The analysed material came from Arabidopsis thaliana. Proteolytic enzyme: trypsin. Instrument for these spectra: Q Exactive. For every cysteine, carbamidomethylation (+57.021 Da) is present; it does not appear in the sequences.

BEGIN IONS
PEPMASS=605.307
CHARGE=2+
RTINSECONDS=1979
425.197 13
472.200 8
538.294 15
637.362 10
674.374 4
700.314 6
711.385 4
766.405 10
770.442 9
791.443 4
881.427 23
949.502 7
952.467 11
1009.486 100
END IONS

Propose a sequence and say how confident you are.
SLGADEVLDYK
Match probability: 0.99

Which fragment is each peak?
y3	425.197
y4	538.294
y5	637.362
y6	766.405
y7	881.427
y8	952.467
y9	1009.486

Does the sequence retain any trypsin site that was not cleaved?
None were missed.

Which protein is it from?
Chloroplast envelope quinone oxidoreductase homolog (CEQORH, Q9SV68), residues 197 to 207 (not unique: other genes encoding it, 3).

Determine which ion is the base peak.
m/z 1009.486 corresponds to y9, i.e. the last 9 residues (GADEVLDYK), charge 1+.